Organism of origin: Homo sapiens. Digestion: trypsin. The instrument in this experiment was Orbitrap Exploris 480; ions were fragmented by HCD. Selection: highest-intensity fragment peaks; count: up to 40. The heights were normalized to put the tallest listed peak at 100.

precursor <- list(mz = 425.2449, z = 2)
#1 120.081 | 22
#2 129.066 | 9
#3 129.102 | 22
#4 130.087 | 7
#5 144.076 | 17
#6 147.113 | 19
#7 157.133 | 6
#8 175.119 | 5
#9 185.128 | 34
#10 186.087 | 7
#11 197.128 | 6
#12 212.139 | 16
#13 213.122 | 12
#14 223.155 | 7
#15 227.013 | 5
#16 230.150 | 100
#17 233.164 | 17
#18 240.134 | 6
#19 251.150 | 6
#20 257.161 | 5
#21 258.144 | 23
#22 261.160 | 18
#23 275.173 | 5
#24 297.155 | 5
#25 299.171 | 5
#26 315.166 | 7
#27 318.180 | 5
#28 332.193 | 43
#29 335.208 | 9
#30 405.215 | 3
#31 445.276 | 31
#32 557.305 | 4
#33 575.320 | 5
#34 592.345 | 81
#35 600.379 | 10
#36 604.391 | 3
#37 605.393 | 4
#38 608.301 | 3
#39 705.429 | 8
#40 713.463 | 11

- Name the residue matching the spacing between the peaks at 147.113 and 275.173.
  The observed gap, 128.060, agrees with the residue mass of glutamine (Q), 128.059.

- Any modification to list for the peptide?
  Yes, this peptide carries carbamidomethylation on the N-terminus.

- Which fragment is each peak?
  y1: 147.113
y2: 275.173
y3: 332.193
y4: 445.276
y5: 592.345
y6: 705.429
b2: 258.144
b3: 405.215
b5: 575.320
y1-18: 129.102
y1-17: 130.087
y2-18: 257.161
y3-17: 315.166
b2-18: 240.134
b5-18: 557.305
a2: 230.150
internal-GQ: 186.087
internal-LF-28: 233.164
internal-LF: 261.160
internal-LGQ: 299.171
internal-FLG: 318.180
imm(F): 120.081

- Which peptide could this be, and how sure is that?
  [+57.0215]-SLFLGQK (prob. 85%)

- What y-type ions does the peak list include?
  y1, y2, y3, y4, y5 and y6.

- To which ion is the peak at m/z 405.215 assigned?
  Ion b3 is the peak at m/z 405.215: the first 3 residues (SLF), charge 1+.

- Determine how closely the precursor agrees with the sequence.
  Error -0.4 ppm vs. calculated m/z 425.2451.

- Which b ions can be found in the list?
  b2, b3 and b5.